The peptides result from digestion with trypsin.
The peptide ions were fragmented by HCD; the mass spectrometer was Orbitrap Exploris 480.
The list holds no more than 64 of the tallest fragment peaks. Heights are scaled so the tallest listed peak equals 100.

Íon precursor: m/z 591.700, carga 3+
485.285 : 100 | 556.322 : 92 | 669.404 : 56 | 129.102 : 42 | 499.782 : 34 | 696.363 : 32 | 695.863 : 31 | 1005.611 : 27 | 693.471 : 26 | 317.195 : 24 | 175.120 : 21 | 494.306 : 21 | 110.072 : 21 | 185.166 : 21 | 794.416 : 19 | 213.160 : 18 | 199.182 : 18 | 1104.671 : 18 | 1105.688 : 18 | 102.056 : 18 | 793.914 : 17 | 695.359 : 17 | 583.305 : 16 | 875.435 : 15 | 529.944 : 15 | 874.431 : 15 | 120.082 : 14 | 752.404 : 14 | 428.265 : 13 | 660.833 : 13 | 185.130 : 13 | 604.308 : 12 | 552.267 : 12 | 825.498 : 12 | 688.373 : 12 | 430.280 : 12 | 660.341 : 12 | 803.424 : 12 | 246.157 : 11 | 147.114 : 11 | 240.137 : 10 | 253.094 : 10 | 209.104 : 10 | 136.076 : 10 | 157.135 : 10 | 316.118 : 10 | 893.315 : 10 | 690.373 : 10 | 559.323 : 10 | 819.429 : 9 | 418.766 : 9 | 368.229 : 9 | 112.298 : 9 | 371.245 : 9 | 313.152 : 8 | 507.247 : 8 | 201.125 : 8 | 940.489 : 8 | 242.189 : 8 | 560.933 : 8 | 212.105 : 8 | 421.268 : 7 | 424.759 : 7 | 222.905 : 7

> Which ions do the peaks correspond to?
175.120 = y1 +R | 371.245 = y3 +PV | 428.265 = y4 +G | 485.285 = y5 +G | 556.322 = y6 +A | 669.404 = y7 +I | 825.498 = y9 +GV | 213.160 = b2 +VL | 693.471 = b7 | 1005.611 = b11 | 1104.671 = b12 +V | 494.306 = b11-H2O++ | 185.166 = a2 | 212.105 = internal GGP | 240.137 = internal PAA | 313.152 = internal PGTG | 368.229 = internal KPAA

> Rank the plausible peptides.
VLLKPAAPGTGVIAGGPVR
Estimated confidence: firm
Likely also present: HDKRFEHPTGIAITVSDTAGEEEIAAR/5 at m/z 590.90, with 246.157 = y2 | 253.094 = b2 | 317.195 = y3 | 430.280 = y4 | 559.323 = y5 | 874.431 = y8